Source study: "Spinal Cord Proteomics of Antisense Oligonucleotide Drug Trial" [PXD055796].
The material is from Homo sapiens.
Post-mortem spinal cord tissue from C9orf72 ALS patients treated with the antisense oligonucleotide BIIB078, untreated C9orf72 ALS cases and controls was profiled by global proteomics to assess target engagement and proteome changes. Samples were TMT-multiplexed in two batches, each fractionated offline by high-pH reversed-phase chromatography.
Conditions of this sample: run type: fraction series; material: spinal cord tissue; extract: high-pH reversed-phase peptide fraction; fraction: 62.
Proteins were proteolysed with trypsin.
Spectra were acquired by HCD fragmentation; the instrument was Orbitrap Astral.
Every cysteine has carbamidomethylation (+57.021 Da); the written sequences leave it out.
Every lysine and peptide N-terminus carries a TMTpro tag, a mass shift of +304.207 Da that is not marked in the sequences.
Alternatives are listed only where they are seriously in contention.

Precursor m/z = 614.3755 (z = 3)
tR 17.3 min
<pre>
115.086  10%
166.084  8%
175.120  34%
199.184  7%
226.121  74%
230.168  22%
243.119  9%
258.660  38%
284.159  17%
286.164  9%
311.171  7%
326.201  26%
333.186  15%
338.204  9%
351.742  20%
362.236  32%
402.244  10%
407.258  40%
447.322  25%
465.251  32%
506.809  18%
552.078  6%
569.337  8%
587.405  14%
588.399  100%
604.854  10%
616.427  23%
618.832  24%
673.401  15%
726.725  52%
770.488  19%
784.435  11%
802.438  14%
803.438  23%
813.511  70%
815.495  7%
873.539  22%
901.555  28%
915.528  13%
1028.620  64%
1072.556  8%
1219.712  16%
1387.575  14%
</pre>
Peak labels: 175.120 = y1, 333.186 = y3, 362.236 = b1, 447.322 = a2, 588.399 = b3, 673.401 = y6, 784.435 = y7-H2O, 802.438 = y7, 813.511 = b5, 915.528 = y8, 1028.620 = y9
Possible identities:
1) GLLPQILENLLSAR | 99%
PTMs: only the fixed ones; Formula: C77[13C]7H146N20[15N]2O23; Error: -3.3 ppm; Explained intensity: 38%; Bonds covered: 8 of 13; Protein: DNA polymerase delta catalytic subunit (POLD1, P28340); Protein positions: 654-667; Taxon: Homo sapiens; Measured neutral mass: 1840.105 Da; Residues the ladder does not order: P4-Q5, N9-L11, S12-A13